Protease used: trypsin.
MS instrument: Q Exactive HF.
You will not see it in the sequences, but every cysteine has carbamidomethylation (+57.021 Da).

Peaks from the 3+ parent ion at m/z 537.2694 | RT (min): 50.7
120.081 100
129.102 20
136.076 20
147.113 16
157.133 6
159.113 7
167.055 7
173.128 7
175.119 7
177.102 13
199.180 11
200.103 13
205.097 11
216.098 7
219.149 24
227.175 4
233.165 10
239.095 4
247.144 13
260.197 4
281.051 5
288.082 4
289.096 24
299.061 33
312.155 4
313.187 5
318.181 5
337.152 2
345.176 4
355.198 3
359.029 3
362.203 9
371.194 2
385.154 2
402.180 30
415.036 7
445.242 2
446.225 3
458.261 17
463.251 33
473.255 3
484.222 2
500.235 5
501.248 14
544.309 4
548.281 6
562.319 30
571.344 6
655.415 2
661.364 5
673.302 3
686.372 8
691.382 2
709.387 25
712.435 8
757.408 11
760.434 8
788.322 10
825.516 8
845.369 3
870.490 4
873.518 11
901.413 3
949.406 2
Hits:
* CQLVGDDLFVTNTK (high, 99%)
Monoisotopic mass: 1608.7818 Da
Bond coverage: 10 of 13
Assigned peaks:
120.081	immonium F
129.102	y1-H2O
147.113	y1
216.098	internal TN
219.149	internal FV-CO
247.144	internal FV
288.082	internal GDD
289.096	b2
345.176	y3-NH3
355.198	y6^2+
362.203	y3
385.154	b3-NH3
402.180	b3
445.242	y4-H2O
446.225	y4-NH3
463.251	y4
473.255	a4
484.222	b4-NH3
501.248	b4
544.309	y5-H2O
562.319	y5
673.302	b6
691.382	y6-H2O
709.387	y6
788.322	b7
901.413	b8